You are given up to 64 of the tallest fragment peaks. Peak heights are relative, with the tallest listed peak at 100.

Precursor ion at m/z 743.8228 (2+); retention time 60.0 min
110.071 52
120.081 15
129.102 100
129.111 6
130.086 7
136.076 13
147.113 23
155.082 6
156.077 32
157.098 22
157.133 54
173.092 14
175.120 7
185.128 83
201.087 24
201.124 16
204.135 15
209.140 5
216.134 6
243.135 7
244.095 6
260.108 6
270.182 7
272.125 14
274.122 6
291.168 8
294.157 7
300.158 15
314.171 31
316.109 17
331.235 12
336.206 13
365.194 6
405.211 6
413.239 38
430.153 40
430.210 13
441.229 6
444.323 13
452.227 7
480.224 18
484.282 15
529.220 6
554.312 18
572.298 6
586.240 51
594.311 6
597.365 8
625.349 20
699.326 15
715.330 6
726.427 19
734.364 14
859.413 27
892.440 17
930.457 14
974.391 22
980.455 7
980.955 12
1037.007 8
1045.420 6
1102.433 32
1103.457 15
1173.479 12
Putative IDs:
1. LAEAGADC(cam)IGVNC(cam)H: 99%
Modifications: carbamidomethylation on C8 and carbamidomethylation on C13
Elemental formula: C59H95N19O22S2
Calculated monoisotopic mass: 1485.6340 Da
Error: -2.0 ppm
Bond coverage: 11 of 13
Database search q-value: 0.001
Taxon: Nematostella vectensis
Observed mass: 1485.631 Da
Peptide ends: one end was not made by the enzyme
Peak labels: y1 = 156.077 | y2 = 316.109 | y3 = 430.153 | y4 = 529.220 | y5 = 586.240 | y6 = 699.326 | y8 = 974.391 | y9 = 1045.420 | y10 = 1102.433 | y11 = 1173.479 | b2 = 185.128 | b3 = 314.171 | a2 = 157.133 | int GAD = 244.095 | int IGV = 270.182 | int AEA = 272.125 | int C(cam)IGV = 430.210 | imm(H) = 110.071

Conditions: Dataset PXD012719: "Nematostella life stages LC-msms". The biological material was derived from Nematostella vectensis. The proteins underwent trypsin digestion. Acquisition: HCD on Q Exactive.